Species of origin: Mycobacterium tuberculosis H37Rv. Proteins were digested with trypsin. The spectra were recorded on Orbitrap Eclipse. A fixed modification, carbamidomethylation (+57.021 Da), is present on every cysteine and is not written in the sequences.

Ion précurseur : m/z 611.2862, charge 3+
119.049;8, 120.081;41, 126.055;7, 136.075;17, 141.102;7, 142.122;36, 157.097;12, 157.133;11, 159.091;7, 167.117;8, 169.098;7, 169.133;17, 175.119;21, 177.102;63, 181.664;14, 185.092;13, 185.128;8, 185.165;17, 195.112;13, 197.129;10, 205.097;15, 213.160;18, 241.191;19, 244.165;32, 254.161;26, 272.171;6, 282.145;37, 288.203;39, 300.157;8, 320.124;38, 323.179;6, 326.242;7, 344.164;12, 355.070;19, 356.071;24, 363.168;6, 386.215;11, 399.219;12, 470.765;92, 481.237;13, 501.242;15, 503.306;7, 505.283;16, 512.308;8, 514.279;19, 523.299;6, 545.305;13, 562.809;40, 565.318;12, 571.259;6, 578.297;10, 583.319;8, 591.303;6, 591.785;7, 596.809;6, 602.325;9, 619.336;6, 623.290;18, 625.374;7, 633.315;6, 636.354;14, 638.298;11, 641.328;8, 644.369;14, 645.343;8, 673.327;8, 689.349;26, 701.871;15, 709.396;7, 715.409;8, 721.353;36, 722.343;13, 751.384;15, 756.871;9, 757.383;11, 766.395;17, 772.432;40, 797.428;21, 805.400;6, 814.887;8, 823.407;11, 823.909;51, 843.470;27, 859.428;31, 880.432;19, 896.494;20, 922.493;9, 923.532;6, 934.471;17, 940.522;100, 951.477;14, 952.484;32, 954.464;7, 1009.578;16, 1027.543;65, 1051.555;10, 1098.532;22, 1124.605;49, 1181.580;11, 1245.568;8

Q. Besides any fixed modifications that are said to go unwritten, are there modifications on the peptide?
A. Yes. What should be reported: oxidation on M7.

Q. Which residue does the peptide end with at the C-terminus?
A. Arginine [R].

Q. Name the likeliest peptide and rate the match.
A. GFDAPVM[Oxidation]AFELHDNPR
Estimated confidence: high

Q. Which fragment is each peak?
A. {"120.081": "imm. F", "175.119": "y1", "177.102": "a2", "205.097": "b2", "254.161": "y2-H2O", "272.171": "y2", "320.124": "b3", "386.215": "y3", "501.242": "y4", "623.290": "y10++", "638.298": "y5", "689.349": "y12-CH4SO++", "721.353": "y12++", "751.384": "y6", "756.871": "y13++", "880.432": "y7", "1098.532": "y9", "1245.568": "y10"}

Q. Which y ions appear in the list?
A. y1, y2, y3, y4, y5, y6, y7, y9, y10, y12 and y13.